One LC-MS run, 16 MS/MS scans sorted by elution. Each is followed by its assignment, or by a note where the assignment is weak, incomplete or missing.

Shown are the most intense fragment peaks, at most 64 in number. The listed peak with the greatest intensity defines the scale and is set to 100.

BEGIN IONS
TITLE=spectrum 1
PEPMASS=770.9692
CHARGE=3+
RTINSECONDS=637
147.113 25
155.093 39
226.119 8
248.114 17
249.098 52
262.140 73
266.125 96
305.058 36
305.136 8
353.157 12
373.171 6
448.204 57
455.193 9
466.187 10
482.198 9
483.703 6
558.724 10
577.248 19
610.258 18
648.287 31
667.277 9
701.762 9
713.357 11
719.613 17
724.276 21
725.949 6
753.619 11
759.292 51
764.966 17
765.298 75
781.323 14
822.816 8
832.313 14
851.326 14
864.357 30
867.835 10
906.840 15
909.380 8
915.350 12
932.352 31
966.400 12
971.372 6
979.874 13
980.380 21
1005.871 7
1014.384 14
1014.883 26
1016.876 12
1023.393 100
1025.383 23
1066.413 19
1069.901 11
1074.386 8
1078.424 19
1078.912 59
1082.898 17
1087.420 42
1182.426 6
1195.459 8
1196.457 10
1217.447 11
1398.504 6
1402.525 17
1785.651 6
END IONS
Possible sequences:
1. HQSEQGNQGQESDSEAEGEDK and a sodium ion in place of a proton (+21.982 Da), position not fixed by the fragments - 90%
Protein match: SPARC-like protein 1 (Sparcl1, P70663)
Ion assignments: y1 (147.11) | y2 (262.14) | y4 (448.20) | y5 (577.25) | y6 (648.29) | y8 (864.36) | y10 (1066.41) | y11 (1217.45) | y13 (1402.53) | y13^2 (701.76) | y15^2 (822.82) | y16^2 (851.33) | y17^2 (915.35) | y18^2 (979.87) | y19^2 (1023.39) | y20^2 (1087.42) | b2 (266.13) | b3 (353.16) | b4 (482.20) | b5 (610.26) | b6 (667.28) | b7 (781.32) | b8 (909.38) | b8^2 (455.19) | b9 (966.40) | b9^2 (483.70) | b13^2 (724.28) | b15^2 (832.31) | b16^2 (867.84) | b17^2 (932.35) | b19^2 (1025.38) | b20^2 (1082.90) | y3-H2O (373.17) | y17-NH3^2 (906.84) | y18-NH3^2 (971.37) | y19-H2O^2 (1014.38) | y19-NH3^2 (1014.88) | y20-H2O^2 (1078.42) | y20-NH3^2 (1078.91) | b2-H2O (248.11) | b2-NH3 (249.10) | b19-NH3^2 (1016.88) | b20-NH3^2 (1074.39) | precursor-H2O^3 (764.97) | precursor-NH3^3 (765.30) | y18^2+i (980.38)

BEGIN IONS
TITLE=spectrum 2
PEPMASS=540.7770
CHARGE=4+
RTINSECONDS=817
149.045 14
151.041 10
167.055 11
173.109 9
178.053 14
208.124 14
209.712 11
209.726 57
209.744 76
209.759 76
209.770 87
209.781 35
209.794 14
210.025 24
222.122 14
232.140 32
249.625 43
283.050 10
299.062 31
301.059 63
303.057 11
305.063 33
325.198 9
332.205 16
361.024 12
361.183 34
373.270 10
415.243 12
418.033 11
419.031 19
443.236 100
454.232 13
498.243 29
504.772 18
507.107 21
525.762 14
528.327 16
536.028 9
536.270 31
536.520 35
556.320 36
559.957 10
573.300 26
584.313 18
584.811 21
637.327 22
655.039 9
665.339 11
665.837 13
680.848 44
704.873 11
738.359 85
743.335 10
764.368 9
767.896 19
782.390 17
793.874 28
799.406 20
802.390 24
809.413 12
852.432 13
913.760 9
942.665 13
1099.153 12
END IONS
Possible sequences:
1. RTGQLQDSQHRPSAVHEGR selected as M+1 - 99%
Formula: C87H143N35O30
Bonds covered: 11 of 18
Protein match: Prosaposin receptor GPR37 (Gpr37, Q9QY42)
Order taken from the database: R1-Q4, P12-V15, G18-R19
Ion assignments: y2 (232.14) | y3 (361.18) | y4 (498.24) | y4^2 (249.63) | y8 (852.43) | y9^2 (504.77) | y10^2 (573.30) | y11^2 (637.33) | y12^2 (680.85) | y12^3 (454.23) | y13^2 (738.36) | y14^2 (802.39) | b4 (443.24) | b4^2 (222.12) | b5 (556.32) | b7 (799.41) | y14-NH3^2 (793.87) | a4 (415.24) | a5 (528.33) | precursor-H2O^4 (536.03) | precursor-NH3^4 (536.27) | precursor-NH3^4+i (536.52)

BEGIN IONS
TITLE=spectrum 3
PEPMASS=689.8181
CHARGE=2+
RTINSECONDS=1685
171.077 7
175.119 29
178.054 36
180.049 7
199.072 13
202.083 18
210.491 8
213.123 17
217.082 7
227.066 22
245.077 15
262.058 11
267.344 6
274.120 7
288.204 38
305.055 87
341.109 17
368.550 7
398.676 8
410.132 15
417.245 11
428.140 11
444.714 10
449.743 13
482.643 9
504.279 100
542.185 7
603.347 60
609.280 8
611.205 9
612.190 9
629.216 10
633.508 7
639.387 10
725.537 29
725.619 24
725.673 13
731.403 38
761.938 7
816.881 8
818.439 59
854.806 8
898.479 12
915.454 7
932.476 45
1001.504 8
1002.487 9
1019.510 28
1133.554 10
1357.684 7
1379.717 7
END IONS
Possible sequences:
1. EDNSNSQVSELR selected as M+1 - 99%
Formula: C53H88N18O25
Bonds covered: 10 of 11
Protein match: EF-hand calcium-binding domain-containing protein 14 (Efcab14, Q8BGQ6)
Order taken from the database: E1-D2
Ion assignments: y1 (175.12) | y2 (288.20) | y3 (417.25) | y4 (504.28) | y5 (603.35) | y6 (731.40) | y7 (818.44) | y8 (932.48) | y9 (1019.51) | y10 (1133.55) | b2 (245.08) | y8-NH3 (915.45) | y9-H2O (1001.50) | y9-NH3 (1002.49) | b2-H2O (227.07) | b3-H2O (341.11) | b4-H2O (428.14) | b5-H2O (542.19) | b6-H2O (629.22) | a2 (217.08) | internal NS (202.08)

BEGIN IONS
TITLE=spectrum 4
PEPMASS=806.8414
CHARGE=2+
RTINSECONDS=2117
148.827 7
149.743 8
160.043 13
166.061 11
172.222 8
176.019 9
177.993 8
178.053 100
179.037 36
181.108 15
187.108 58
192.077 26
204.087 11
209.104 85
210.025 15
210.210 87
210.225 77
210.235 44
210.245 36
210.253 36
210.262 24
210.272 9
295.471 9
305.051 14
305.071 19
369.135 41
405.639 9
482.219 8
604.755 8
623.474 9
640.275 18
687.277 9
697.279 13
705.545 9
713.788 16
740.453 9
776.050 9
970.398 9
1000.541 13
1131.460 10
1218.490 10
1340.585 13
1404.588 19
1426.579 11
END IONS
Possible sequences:
1. AHC(cam)LSEVEHDTM(ox)PA - 80%
Ion assignments: y2 (187.11) | y6 (687.28) | y10 (1131.46) | y12 (1404.59) | b2 (209.10) | b3 (369.14) | b4 (482.22) | b11^2 (640.28) | b12 (1426.58) | b12^2 (713.79) | y12-CH4SO (1340.59) | a2 (181.11)

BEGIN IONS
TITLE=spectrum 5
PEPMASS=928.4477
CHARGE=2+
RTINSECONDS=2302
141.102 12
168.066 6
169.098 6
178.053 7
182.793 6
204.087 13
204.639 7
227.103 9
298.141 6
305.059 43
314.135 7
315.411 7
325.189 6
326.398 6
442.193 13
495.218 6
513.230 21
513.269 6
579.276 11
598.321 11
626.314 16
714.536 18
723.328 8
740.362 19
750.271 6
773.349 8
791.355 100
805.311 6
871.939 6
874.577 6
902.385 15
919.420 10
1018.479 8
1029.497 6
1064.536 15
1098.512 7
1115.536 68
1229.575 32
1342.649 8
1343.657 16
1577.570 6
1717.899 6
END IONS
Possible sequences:
1. APESQINPVQPDSNSSGK selected as M+1 - 99%
Formula: C76H123N23O31
Bonds covered: 9 of 17
Protein match: Low-density lipoprotein receptor-related protein 11 (Lrp11, Q8CB67)
Order taken from the database: A1-P2, S4-Q5, P11-D12, S13-K18
Ion assignments: y6 (579.28) | y8 (791.36) | y9 (919.42) | y10 (1018.48) | y11 (1115.54) | y12 (1229.58) | y13 (1342.65) | b2 (169.10) | b3 (298.14) | b5 (513.23) | b6 (626.31) | b7 (740.36) | b10 (1064.54) | y8-H2O (773.35) | y9-NH3 (902.39) | y11-NH3 (1098.51) | b5-H2O (495.22) | b7-NH3 (723.33) | a2 (141.10) | a6 (598.32) | internal PE (227.10) | internal PES (314.14) | internal INP (325.19) | internal PESQ (442.19) | y13+i (1343.66)

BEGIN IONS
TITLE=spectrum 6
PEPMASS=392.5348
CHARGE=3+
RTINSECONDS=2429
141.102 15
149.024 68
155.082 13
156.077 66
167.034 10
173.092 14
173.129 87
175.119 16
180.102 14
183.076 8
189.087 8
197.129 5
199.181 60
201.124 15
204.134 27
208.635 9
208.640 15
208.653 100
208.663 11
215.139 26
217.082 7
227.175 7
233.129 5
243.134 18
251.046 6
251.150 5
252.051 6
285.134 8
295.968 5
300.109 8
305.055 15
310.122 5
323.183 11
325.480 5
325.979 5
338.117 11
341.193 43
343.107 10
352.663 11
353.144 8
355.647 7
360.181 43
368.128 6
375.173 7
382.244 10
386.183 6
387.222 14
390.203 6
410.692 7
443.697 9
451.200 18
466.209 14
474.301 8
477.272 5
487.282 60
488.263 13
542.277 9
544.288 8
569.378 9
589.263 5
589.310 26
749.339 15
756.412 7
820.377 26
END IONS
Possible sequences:
1. LLEAC(cam)TFHK(cam) - 50%
2. LLEAC(cam)TFH(cam)K - 20%
These differ only in where the modification sits.
Ion assignments for the leading candidate: y1 (204.13) | y2 (341.19) | y3 (488.26) | y4 (589.31) | y5 (749.34) | y5^2 (375.17) | y6 (820.38) | y6^2 (410.69) | b2 (227.18) | y2-H2O (323.18) | y7-H2O^2 (466.21) | a2 (199.18) | internal TFH (386.18)

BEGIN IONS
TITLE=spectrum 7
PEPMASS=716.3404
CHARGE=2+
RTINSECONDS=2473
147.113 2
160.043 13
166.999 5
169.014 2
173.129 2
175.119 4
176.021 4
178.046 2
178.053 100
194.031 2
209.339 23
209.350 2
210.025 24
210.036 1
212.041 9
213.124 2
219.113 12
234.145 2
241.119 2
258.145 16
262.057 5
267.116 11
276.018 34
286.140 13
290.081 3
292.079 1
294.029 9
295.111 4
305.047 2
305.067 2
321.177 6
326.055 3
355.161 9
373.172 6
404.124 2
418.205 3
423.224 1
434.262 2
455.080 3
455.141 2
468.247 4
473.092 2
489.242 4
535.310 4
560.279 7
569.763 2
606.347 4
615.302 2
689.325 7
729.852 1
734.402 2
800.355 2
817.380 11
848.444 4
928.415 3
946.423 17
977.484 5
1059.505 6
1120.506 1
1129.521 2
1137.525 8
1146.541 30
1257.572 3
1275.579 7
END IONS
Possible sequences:
1. (cam)-VESLEQEAANER - 85%
Formula: C57H94N18O25
Bonds covered: 10 of 11
Protein match: Amyloid-beta precursor protein (App, P12023)
Order taken from the database: N10-E11
Ion assignments: y1 (175.12) | y3 (418.21) | y4 (489.24) | y5 (560.28) | y6 (689.33) | y7 (817.38) | y8 (946.42) | y9 (1059.51) | y10 (1146.54) | y11 (1275.58) | b2 (286.14) | b3 (373.17) | b5 (615.30) | y7-NH3 (800.36) | y8-H2O (928.42) | y10-NH3 (1129.52) | b3-H2O (355.16) | b4-H2O (468.25) | a2 (258.15)

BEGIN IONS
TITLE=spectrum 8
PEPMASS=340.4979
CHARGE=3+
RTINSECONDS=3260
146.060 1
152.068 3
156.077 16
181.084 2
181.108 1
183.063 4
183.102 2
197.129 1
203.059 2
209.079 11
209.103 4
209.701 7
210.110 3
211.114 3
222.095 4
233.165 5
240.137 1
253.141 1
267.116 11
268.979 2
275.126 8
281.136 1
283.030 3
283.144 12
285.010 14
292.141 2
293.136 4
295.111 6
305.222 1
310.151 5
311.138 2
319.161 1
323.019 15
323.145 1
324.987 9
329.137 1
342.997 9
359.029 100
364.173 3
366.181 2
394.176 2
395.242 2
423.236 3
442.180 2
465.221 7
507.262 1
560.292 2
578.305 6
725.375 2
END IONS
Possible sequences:
1. MYFLTAHH - 99%
Formula: C48H66N12O11S
Bonds covered: 6 of 7
Protein match: Protease 1 (P15636)
Order taken from the database: M1-Y2
Ion assignments: y1 (156.08) | y2 (293.14) | y3 (364.17) | y4 (465.22) | y5 (578.31) | y6 (725.38) | b2 (295.11) | b3 (442.18) | y2-H2O (275.13) | y5-H2O (560.29) | a2 (267.12)

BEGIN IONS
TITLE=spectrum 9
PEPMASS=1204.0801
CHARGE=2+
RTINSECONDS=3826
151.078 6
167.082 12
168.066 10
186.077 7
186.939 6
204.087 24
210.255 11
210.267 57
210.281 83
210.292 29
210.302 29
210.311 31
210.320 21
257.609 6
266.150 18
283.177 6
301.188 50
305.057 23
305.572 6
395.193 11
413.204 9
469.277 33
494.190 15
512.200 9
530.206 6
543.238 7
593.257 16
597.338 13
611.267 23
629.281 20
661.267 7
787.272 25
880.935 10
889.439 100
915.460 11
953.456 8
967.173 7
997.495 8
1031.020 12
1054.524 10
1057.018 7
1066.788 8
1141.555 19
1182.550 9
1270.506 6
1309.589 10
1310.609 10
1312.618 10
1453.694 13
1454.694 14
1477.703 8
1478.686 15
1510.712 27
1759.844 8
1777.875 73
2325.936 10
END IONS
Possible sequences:
1. ESEPSVPGLGPGSASGPSTDGAPAPGK selected as M+1 - 90%
Formula: C101H160N28O40
Bonds covered: 11 of 26
Protein match: VPS10 domain-containing receptor SorCS2 (Sorcs2, Q9EPR5)
Order taken from the database: E1-E3, P4-S5, P7-L9, P11-A14, P17-D20, G21-A22, P23-A24, P25-K27
Ion assignments: y3 (301.19) | y5 (469.28) | y7 (597.34) | y11 (997.50) | y12 (1054.52) | y13 (1141.56) | y17 (1453.69) | y18 (1510.71) | y21 (1777.88) | y21^2 (889.44) | y24^2 (1031.02) | b5 (530.21) | b6 (629.28) | b10 (953.46) | y3-H2O (283.18) | y21-H2O (1759.84) | y21-NH3^2 (880.94) | b5-H2O (512.20) | b6-H2O (611.27) | internal PAP (266.15) | internal EPSV (413.20) | y17+i (1454.69)

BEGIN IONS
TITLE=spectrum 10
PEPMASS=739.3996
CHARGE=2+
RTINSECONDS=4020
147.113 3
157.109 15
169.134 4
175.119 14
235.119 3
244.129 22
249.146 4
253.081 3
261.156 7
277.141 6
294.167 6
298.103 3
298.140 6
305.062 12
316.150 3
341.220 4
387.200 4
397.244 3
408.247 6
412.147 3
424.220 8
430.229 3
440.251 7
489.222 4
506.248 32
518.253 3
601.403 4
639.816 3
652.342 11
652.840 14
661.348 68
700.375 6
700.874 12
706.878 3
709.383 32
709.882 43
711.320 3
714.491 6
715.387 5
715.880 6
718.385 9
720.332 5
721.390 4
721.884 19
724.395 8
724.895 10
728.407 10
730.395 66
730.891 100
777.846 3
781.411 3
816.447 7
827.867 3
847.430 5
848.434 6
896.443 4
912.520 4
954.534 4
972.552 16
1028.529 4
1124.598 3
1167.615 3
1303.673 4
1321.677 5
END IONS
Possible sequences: no reliable match

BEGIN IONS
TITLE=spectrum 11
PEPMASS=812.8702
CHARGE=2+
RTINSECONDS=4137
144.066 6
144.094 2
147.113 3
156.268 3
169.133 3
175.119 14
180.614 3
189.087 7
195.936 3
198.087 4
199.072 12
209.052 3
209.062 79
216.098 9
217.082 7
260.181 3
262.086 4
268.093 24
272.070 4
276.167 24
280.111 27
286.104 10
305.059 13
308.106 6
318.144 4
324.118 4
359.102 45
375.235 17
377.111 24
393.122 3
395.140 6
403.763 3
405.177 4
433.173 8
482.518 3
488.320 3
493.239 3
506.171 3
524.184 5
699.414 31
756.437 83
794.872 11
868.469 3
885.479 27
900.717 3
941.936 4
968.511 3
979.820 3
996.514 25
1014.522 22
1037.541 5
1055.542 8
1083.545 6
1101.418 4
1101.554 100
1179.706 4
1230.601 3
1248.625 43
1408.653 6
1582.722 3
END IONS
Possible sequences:
1. DTC(cam)FST(fo)EGPNLVTR - 85%
Formula: C67H105N19O26S
Bonds covered: 11 of 13
Protein match: Albumin (Alb, P07724)
Order taken from the database: D1-T2, P9-N10
Ion assignments: y1 (175.12) | y2 (276.17) | y3 (375.24) | y4 (488.32) | y6 (699.41) | y7 (756.44) | y8 (885.48) | y9 (1014.52) | y10 (1101.55) | y11 (1248.63) | y12 (1408.65) | b2 (217.08) | b3 (377.11) | b4 (524.18) | y9-H2O (996.51) | y10-H2O (1083.55) | y11-H2O (1230.60) | b2-H2O (199.07) | b3-H2O (359.10) | b4-H2O (506.17) | a2 (189.09) | internal TC(cam) (262.09) | internal C(cam)F-CO (280.11) | internal C(cam)F (308.11) | internal C(cam)FS (395.14)

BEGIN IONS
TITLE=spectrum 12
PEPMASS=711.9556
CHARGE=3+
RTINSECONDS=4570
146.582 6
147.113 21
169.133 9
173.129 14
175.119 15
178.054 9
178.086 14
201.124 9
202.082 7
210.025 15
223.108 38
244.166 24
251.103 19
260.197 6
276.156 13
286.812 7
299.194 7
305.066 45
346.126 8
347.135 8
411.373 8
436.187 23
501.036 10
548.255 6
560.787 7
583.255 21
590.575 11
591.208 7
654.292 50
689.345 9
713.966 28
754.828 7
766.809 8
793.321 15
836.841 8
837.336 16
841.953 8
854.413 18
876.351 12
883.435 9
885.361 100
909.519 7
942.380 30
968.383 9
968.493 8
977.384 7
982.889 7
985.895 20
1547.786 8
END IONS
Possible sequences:
1. YSNPSSC(cam)FGEESLAFC(cam)EK, carrying a sodium ion in place of a proton (+21.982 Da) at an undetermined site - 90%
Protein match: Alpha-2-macroglobulin-P (A2m, Q6GQT1)
Ion assignments: y1 (147.11) | y2 (276.16) | y3 (436.19) | y4 (583.26) | y5 (654.29) | y7 (854.41) | y13^2 (793.32) | y14^2 (836.84) | y15^2 (885.36) | y15^3 (590.58) | y16^2 (942.38) | y17^2 (985.90) | b2 (251.10) | y15-H2O^2 (876.35) | y17-NH3^2 (977.38) | b3-H2O (347.14) | a2 (223.11) | internal SL-CO (173.13) | internal SL (201.12) | internal SN (202.08)

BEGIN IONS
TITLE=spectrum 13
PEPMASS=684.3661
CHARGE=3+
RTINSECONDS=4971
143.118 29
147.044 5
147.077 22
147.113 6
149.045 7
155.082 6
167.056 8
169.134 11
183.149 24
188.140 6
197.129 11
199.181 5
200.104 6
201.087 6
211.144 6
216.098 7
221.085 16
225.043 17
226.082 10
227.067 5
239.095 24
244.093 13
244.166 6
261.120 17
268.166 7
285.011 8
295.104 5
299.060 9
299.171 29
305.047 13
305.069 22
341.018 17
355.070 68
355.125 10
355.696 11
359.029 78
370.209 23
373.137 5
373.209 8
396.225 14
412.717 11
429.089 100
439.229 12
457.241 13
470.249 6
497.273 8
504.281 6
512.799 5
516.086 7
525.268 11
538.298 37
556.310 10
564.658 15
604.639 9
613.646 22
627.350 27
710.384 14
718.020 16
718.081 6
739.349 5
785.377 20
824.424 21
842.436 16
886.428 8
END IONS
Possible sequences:
1. (cam)-IQASVATNPIITPVAQENQ - 75%
Ion assignments: y1 (147.08) | y2 (261.12) | y7 (785.38) | y8 (886.43) | b2 (299.17) | b3 (370.21) | b4 (457.24) | b5 (556.31) | b6 (627.35) | b8 (842.44) | y2-NH3 (244.09) | y3-NH3 (373.14) | b4-H2O (439.23) | b5-H2O (538.30) | b7-H2O (710.38) | b8-H2O (824.42) | a1 (143.12) | internal PVA (268.17) | internal PVAQ (396.23) | internal PVAQE (525.27)

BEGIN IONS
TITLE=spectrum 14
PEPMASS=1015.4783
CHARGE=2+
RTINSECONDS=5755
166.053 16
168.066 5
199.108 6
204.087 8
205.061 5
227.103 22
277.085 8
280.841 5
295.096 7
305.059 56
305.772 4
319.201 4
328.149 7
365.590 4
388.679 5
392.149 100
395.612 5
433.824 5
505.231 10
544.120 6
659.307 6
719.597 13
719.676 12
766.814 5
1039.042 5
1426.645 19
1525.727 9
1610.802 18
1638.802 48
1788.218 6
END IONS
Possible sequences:
1. FSIASDYRLEEDVLPEM(ox) - 90%
Formula: C89H136N20O32S
Bonds covered: 5 of 16
Protein match: Serine (or cysteine) peptidase inhibitor, clade A, member 3K (Serpina3k, A0A0R4J0I1)
Order taken from the database: F1-D12
Ion assignments: y1 (166.05) | y2 (295.10) | y3 (392.15) | y4 (505.23) | b12 (1426.65) | b13 (1525.73) | b14 (1638.80) | y2-H2O (277.09) | y3-CH4SO (328.15) | a14 (1610.80) | internal PE-CO (199.11) | internal PE (227.10)

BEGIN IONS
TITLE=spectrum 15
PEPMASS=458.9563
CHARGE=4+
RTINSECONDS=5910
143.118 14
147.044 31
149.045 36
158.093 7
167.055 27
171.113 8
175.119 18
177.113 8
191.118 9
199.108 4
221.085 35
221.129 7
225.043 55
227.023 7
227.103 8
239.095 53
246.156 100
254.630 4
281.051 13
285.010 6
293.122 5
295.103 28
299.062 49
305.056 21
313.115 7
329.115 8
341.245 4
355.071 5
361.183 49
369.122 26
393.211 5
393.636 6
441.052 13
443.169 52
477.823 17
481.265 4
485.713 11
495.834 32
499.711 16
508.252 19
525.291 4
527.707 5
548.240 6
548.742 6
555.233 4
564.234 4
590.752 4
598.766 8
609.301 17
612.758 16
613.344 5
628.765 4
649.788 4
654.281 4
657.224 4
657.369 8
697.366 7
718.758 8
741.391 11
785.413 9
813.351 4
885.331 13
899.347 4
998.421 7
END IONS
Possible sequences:
1. VAFGEDIDLPETFDAR, carrying a calcium ion in place of two protons (+37.947 Da) at an undetermined site - 90%
Protein match: Cathepsin B (Ctsb, P10605)
Ion assignments: y1 (175.12) | y2 (246.16) | y3 (361.18) | y4 (508.25) | y4^2 (254.63) | y5 (609.30) | b2 (171.11) | b6 (657.22) | b8 (885.33) | b9 (998.42) | y1-NH3 (158.09) | a2 (143.12)

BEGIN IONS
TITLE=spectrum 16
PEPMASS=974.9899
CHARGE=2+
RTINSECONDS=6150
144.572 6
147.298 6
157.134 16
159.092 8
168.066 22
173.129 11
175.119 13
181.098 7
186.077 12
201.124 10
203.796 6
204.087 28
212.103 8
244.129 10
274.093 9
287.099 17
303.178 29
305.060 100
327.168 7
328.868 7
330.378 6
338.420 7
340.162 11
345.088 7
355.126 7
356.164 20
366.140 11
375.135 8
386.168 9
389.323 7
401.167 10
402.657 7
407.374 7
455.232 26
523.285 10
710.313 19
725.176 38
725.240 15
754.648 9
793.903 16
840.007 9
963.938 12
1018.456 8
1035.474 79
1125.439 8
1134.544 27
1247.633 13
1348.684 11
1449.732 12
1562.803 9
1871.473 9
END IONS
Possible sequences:
1. DNGVLTTLVPLDYEDQR selected as M+1 - 99%
Formula: C84H134N22O31
Bonds covered: 10 of 16
Protein match: Protocadherin gamma-C3 (Pcdhgc3, Q91XX1)
Order taken from the database: D1-G3, P10-D12, Y13-D15
Ion assignments: y1 (175.12) | y2 (303.18) | y5 (710.31) | y8 (1035.47) | y9 (1134.54) | y10 (1247.63) | y11 (1348.68) | y12 (1449.73) | y13 (1562.80) | b3 (287.10) | b4 (386.17) | y8-NH3 (1018.46)

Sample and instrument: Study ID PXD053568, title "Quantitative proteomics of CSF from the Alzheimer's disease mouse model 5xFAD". Taxon: Mus musculus. Recorded for this sample: material: cerebrospinal fluid. Proteins were cut into peptides with trypsin. The peptide ions were fragmented by HCD; the mass spectrometer was Q Exactive HF.